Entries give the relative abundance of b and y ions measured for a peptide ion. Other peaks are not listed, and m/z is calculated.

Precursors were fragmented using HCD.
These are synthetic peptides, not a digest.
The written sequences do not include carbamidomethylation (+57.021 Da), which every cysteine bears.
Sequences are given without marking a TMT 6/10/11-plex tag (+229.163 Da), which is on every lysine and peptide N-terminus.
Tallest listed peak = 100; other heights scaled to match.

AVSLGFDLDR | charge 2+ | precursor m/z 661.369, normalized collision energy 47
1021.531 / 3% y9+
922.463 / 4% y8+
919.509 / 7% b7+
835.431 / 2% y7+
804.482 / 2% b6+
722.347 / 5% y6+
665.325 / 1% y5+
657.413 / 28% b5+
600.392 / 11% b4+
518.257 / 3% y4+
487.308 / 40% b3+
403.230 / 44% y3+
400.276 / 28% b2+
301.207 / 57% b1+
290.146 / 7% y2+
175.119 / 100% y1+

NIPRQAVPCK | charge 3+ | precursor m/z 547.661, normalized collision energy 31
1008.615 / 12% b7+
931.523 / 6% y6+
909.547 / 3% b6+
803.465 / 6% y5+
732.428 / 6% y4+
649.384 / 10% y9++
633.359 / 100% y3+
592.842 / 18% y8++
553.338 / 3% b8++
536.306 / 13% y2+
504.811 / 41% b7++
457.297 / 20% b2+
455.277 / 13% b6++
419.758 / 4% b5++
376.276 / 23% y1+
366.717 / 4% y4++
355.729 / 31% b4++
344.213 / 10% b1+
317.183 / 32% y3++

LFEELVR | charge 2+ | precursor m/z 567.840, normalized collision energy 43
861.492 / 26% b5+
792.425 / 20% y6+
748.408 / 90% b4+
645.357 / 7% y5+
619.365 / 47% b3+
516.314 / 22% y4+
490.323 / 21% b2+
387.271 / 25% y3+
343.254 / 33% b1+
274.187 / 8% y2+
175.119 / 100% y1+

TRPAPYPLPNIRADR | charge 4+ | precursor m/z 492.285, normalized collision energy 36
1125.662 / 1% b8+
1051.601 / 2% y9+
915.525 / 4% b6+
896.507 / 1% b14++
841.464 / 5% y7+
818.458 / 3% y14++
740.407 / 12% y13++
725.424 / 2% b11++
691.881 / 5% y12++
668.882 / 12% b10++
656.362 / 40% y11++
611.861 / 1% b9++
607.836 / 15% y10++
598.007 / 30% b14+++
563.335 / 44% b8++
545.974 / 2% y14+++
535.986 / 4% b12+++
526.304 / 75% y9++
506.793 / 24% b7++
487.319 / 4% b2+
477.778 / 10% y8++
458.266 / 100% b6++
437.910 / 2% y11+++
421.236 / 23% y7++
376.734 / 10% b5++
361.183 / 10% y3+
351.205 / 2% y9+++
331.218 / 3% b1+
328.208 / 22% b4++
315.688 / 5% y5++
292.690 / 2% b3++
290.146 / 2% y2+
244.163 / 20% b2++
175.119 / 48% y1+

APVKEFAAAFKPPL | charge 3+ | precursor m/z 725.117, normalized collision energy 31
1043.645 / 13% y8+
973.098 / 13% b12++
972.608 / 27% y7+
937.071 / 47% y13++
924.571 / 53% b11++
901.571 / 20% y6+
830.534 / 13% y5+
745.942 / 33% b10++
683.465 / 20% y4+
672.408 / 47% b9++
636.889 / 53% b8++
601.371 / 53% b7++
565.852 / 40% b6++
492.318 / 33% b5++
427.797 / 7% b4++
326.207 / 100% y3+
301.207 / 53% b1+
229.155 / 13% y2+

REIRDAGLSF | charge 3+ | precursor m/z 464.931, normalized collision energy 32
1027.585 / 2% b7+
878.473 / 2% y8+
614.354 / 51% b9++
570.838 / 81% b8++
515.314 / 7% b2+
514.296 / 67% b7++
494.261 / 2% y5+
485.785 / 4% b6++
450.267 / 38% b5++
392.753 / 7% b4++
386.271 / 3% b1+
258.161 / 3% b2++
253.118 / 48% y2+
193.639 / 3% b1++
166.086 / 100% y1+

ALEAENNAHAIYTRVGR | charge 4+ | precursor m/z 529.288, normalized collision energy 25
1042.537 / 11% b8+
971.500 / 8% b7+
857.457 / 16% b6+
850.927 / 3% y15++
786.406 / 5% y14++
750.887 / 7% y13++
743.414 / 45% b5+
686.366 / 40% y12++
682.362 / 3% b11++
647.344 / 3% b16+++
629.344 / 37% y11++
625.820 / 5% b10++
614.371 / 37% b4+
605.315 / 1% y16+++
595.314 / 3% b14+++
590.301 / 12% b9++
572.323 / 45% y10++
543.334 / 34% b3+
536.804 / 100% y9++
524.606 / 10% y14+++
500.927 / 7% y13+++
468.275 / 41% y8++
457.913 / 44% y12+++
432.756 / 11% y7++
419.899 / 11% y11+++
414.291 / 10% b2+
381.884 / 12% y10+++
376.214 / 3% y6++
358.205 / 26% y9+++
331.209 / 3% y3+
301.207 / 3% b1+
175.119 / 3% y1+

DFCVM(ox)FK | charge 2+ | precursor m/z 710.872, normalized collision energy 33
1076.547 / 10% y6+
1045.468 / 6% b6+
929.479 / 11% y5+
898.400 / 14% b5+
769.448 / 11% y4+
751.365 / 54% b4+
670.380 / 46% y3+
652.296 / 59% b3+
523.344 / 44% y2+
492.266 / 39% b2+
376.276 / 53% y1+
345.197 / 100% b1+

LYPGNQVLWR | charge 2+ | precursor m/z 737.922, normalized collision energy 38
1300.725 / 5% b9+
1132.590 / 24% y9+
1114.646 / 7% b8+
1001.562 / 11% b7+
969.526 / 52% y8+
902.493 / 19% b6+
872.474 / 6% y7+
815.452 / 2% y6+
774.435 / 12% b5+
701.409 / 3% y5+
660.392 / 8% b4+
573.351 / 5% y4+
506.318 / 72% b2+
485.267 / 4% y8++
474.282 / 8% y3+
361.198 / 10% y2+
343.254 / 100% b1+
175.119 / 40% y1+

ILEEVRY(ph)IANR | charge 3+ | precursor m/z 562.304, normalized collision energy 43
1212.623 / 1% b7+
813.492 / 10% b5+
755.897 / 25% b10++
716.313 / 26% y5+
714.424 / 78% b4+
698.876 / 16% b9++
671.829 / 18% y10++
663.357 / 23% b8++
615.287 / 4% y9++
606.815 / 35% b7++
585.381 / 82% b3+
550.766 / 10% y8++
486.245 / 100% y7++
485.300 / 34% b6++
473.283 / 28% y4+
456.338 / 57% b2+
436.711 / 6% y6++
360.199 / 39% y3+
343.254 / 64% b1+
289.162 / 22% y2+
175.119 / 83% y1+

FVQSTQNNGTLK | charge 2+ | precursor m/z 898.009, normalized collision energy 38
1419.743 / 5% b11+
1418.780 / 4% y11+
1319.712 / 6% y10+
1306.659 / 4% b10+
1205.611 / 4% b9+
1191.653 / 11% y9+
1148.590 / 5% b8+
1104.621 / 7% y8+
1034.547 / 9% b7+
1003.573 / 5% y7+
920.504 / 9% b6+
875.515 / 15% y6+
792.445 / 13% b5+
761.472 / 14% y5+
691.398 / 19% b4+
647.429 / 24% y4+
604.366 / 43% b3+
590.407 / 10% y3+
489.360 / 28% y2+
476.307 / 53% b2+
377.239 / 100% b1+
376.276 / 66% y1+

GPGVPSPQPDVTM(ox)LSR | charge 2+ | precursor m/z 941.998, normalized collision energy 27
1596.805 / 2% y15+
1343.662 / 30% y12+
1260.679 / 1% b11+
1246.610 / 1% y11+
1161.610 / 13% b10+
1159.578 / 5% y10+
949.530 / 10% b8+
934.466 / 16% y8+
798.906 / 12% y15++
724.419 / 12% b6+
722.387 / 22% y6+
672.335 / 3% y12++
623.318 / 2% y5+
540.334 / 100% b4+
522.270 / 1% y4+
441.266 / 7% b3+
384.244 / 1% b2+
375.235 / 1% y3+
287.192 / 14% b1+
262.151 / 1% y2+
175.119 / 4% y1+

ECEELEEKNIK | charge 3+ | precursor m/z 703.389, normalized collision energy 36
1505.756 / 2% b8+
1331.830 / 3% y7+
1218.746 / 9% y6+
1148.498 / 29% b7+
1089.703 / 10% y5+
1019.455 / 44% b6+
960.661 / 10% y4+
890.413 / 34% b5+
875.477 / 42% y10++
866.945 / 32% b10++
810.403 / 47% b9++
795.461 / 12% y9++
777.329 / 62% b4+
753.382 / 22% b8++
730.940 / 24% y8++
666.419 / 37% y7++
648.286 / 34% b3+
609.877 / 17% y6++
603.403 / 44% y3+
545.355 / 53% y5++
519.243 / 21% b2+
489.360 / 32% y2+
480.834 / 55% y4++
376.276 / 100% y1+
359.213 / 58% b1+

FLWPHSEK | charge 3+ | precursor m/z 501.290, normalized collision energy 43
826.462 / 4% y5+
729.409 / 10% y4+
676.402 / 33% b3+
592.350 / 50% y3+
505.318 / 17% y2+
490.323 / 100% b2+
455.760 / 1% b5++
413.735 / 2% y5++
377.239 / 69% b1+
376.276 / 25% y1+
365.208 / 8% y4++